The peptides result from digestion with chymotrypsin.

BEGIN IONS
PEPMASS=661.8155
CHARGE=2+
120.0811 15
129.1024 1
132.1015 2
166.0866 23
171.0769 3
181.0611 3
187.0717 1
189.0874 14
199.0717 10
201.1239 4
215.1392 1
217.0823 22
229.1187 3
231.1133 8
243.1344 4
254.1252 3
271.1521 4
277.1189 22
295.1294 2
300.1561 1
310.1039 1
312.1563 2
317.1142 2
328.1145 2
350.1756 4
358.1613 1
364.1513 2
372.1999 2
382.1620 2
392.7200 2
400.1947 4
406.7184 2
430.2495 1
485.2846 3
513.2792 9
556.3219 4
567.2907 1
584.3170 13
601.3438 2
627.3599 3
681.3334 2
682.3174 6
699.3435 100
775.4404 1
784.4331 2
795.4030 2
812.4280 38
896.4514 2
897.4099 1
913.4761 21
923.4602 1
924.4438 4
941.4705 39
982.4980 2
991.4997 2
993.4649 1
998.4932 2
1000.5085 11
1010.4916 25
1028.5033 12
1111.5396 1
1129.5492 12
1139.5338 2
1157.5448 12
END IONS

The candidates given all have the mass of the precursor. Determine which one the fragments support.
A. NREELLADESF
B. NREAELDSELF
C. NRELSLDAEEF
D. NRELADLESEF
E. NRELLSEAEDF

D
Number of matched b and y ions: 6 for A, 4 for B, 7 for C, 14 for D and 6 for E.

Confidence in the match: 99%
Matched peaks: 699.3435 b6, 941.4705 b8, 812.4280 b7, 1010.4916 b9-18, 166.0866 y1, 277.1189 y2-18, 217.0823 int. ES, 913.4761 a8, 120.0811 immonium F, 189.0874 int. ES-28, 584.3170 b5, 1157.5448 b10, 1129.5492 a10, 1028.5033 b9, 1000.5085 a9, 199.0717 int. ES-18, 513.2792 b4, 682.3174 b6-17, 201.1239 int. DL-28, 400.1947 b3, 556.3219 a5, 924.4438 b8-17, 243.1344 int. EL, 350.1756 b6(2+), 271.1521 b2, 254.1252 b2-17, 229.1187 int. DL, 485.2846 a4, 681.3334 b6-18, 364.1513 y3-18, 1139.5338 b10-18, 784.4331 a7, 372.1999 a3, 795.4030 b7-17, 382.1620 y3, 406.7184 b7(2+), 295.1294 y2, 300.1561 int. LAD, 567.2907 b5-17, 358.1613 int. DLE, 187.0717 int. AD, 215.1392 int. EL-28, 923.4602 b8-18